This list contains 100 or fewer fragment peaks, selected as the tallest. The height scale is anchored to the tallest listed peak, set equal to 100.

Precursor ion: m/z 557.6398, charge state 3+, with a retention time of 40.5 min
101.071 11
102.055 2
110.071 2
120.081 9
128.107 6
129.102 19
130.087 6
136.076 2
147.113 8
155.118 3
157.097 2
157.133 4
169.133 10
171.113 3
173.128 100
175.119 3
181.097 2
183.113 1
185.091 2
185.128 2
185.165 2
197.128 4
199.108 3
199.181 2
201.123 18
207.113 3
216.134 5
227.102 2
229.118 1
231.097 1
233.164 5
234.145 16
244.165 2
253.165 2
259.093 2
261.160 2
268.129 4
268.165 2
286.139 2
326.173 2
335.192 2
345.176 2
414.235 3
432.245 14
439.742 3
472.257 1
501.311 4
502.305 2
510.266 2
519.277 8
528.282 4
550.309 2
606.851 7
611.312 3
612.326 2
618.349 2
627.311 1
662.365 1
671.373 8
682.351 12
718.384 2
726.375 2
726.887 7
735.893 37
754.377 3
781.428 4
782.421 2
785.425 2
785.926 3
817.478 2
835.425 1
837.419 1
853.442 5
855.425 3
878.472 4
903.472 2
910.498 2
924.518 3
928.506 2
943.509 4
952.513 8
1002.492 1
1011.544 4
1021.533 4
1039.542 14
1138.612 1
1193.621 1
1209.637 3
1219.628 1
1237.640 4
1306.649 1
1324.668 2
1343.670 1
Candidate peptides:
* TVEELRPEVVSPTSK [90%]
Elemental formula: C72H123N19O26
Error: +5.3 ppm
Intensity explained: 61%
Bond coverage: 12 of 14
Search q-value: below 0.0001
Protein's organism: Drosophila melanogaster
Observed mass: 1669.898 Da
Order taken from the database: P7-V9
Ion assignments: {"147.113": "y1+", "234.145": "y2+", "335.192": "y3+", "432.245": "y4+", "519.277": "y5+", "618.349": "y6+", "943.509": "y9+", "472.257": "y9++", "550.309": "y10++", "606.851": "y11++", "671.373": "y12++", "735.893": "y13++", "785.425": "y14++", "201.123": "b2+", "129.102": "y1-H2O+", "130.087": "y1-NH3+", "216.134": "y2-H2O+", "414.235": "y4-H2O+", "662.365": "y12-H2O++", "726.887": "y13-H2O++", "183.113": "b2-H2O+", "173.128": "a2+", "157.097": "internal SP-CO", "171.113": "internal PT-CO", "181.097": "internal PT-H2O", "185.091": "internal SP", "199.108": "internal PT", "227.102": "internal PE", "229.118": "internal VE", "231.097": "internal EE-CO", "259.093": "internal EE", "268.129": "internal SPT-H2O", "286.139": "internal SPT", "326.173": "internal PEV", "102.055": "immonium E", "785.926": "y14++ iso1"}

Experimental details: Sample from Drosophila melanogaster. The protease used was trypsin. Instrument = Q Exactive; fragmentation = HCD.